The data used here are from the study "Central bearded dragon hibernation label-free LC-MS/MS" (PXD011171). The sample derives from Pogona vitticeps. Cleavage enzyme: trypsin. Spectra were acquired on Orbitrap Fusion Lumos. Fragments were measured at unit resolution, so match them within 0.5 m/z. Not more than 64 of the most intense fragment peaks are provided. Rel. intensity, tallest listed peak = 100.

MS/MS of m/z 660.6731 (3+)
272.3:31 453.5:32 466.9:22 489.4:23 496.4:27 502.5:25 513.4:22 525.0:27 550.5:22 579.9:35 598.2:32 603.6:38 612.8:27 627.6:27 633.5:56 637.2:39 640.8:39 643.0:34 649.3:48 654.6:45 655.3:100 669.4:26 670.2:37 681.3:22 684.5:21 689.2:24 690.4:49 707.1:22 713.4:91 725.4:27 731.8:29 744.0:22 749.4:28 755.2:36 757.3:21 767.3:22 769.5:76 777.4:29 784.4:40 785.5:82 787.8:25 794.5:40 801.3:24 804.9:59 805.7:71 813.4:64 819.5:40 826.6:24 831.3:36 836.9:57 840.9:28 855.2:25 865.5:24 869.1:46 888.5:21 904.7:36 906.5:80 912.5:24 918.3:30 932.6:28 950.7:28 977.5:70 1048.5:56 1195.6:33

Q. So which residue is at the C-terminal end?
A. Arginine, R.

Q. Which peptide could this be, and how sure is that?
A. ATAKATVAAFAASEGHSHPR, firm

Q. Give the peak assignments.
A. y2 = 272.3; y4 = 496.4; y5 = 633.5; y6 = 690.4; y7 = 819.5; y8 = 906.5; y9 = 977.5; y9^2+ = 489.4; y10 = 1048.5; y10^2+ = 525.0; y11 = 1195.6; y11^2+ = 598.2; y13^2+ = 669.4; y15^2+ = 769.5; y15^3+ = 513.4; y16^2+ = 804.9; y17^2+ = 869.1; y17^3+ = 579.9; y18^2+ = 904.7; y18^3+ = 603.6; b9 = 785.5; b10 = 932.6; b10^2+ = 466.9; b11^2+ = 502.5; b18^2+ = 855.2; y8-H2O = 888.5; b17-H2O^2+ = 777.4

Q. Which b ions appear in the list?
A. b9, b10, b11 and b18.

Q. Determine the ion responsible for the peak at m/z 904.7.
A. It is y18^2+ at m/z 904.7: the last 18 residues (AKATVAAFAASEGHSHPR), charge 2+.